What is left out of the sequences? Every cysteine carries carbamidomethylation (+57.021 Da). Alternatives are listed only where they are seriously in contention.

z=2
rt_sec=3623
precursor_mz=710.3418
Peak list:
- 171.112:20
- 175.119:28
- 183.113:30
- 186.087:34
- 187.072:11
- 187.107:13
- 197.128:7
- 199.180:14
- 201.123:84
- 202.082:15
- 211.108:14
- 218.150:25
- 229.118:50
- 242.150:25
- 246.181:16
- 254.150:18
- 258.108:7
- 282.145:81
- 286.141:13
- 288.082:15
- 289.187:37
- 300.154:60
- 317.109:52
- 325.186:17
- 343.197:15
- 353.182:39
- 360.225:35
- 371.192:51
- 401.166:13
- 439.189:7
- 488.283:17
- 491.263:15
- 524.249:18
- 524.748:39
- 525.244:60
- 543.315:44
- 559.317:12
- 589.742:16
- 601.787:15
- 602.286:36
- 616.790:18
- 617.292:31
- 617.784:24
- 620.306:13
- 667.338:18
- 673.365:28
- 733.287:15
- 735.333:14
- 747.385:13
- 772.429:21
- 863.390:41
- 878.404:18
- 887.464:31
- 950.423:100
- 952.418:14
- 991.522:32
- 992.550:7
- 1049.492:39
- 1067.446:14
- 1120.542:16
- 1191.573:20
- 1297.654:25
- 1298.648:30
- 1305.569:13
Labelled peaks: 218.150 y2 +AK; 289.187 y3 +A; 360.225 y4 +A; 491.263 y5 +M; 620.306 y6 +E; 735.333 y7 +D; 863.390 y9 +GA; 950.423 y10 +S; 1049.492 y11 +V; 1191.573 y13 +AA; 229.118 b2 +EV; 300.154 b3 +A; 371.192 b4 +A; 343.197 y4-NH3; 211.108 b2-H2O; 282.145 b3-H2O; 353.182 b4-H2O; 667.338 b8-H2O; 201.123 a2; 171.112 internal VA; 187.072 internal AD; 187.107 internal VS; 242.150 internal VAA
Interpretation: EVAAVSGADEMAAAK
Match confidence: 99%
Elemental formula: C58H98N16O23S
Error: -1.5 ppm
Share of listed intensity explained: 48%
Protein: Transcriptional regulator, CarD family (SPO1420, Q5LTJ4)
Organism: Ruegeria pomeroyi
Order taken from the database: E1-V2, G7-A8, A14-K15

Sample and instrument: Organisms in this study: Alteromonas macleodii and Ruegeria pomeroyi DSS-3. The sample: strain: DSS-3; material: cells; medium: acetate. enzyme=trypsin. Instrument for these spectra: Orbitrap Fusion.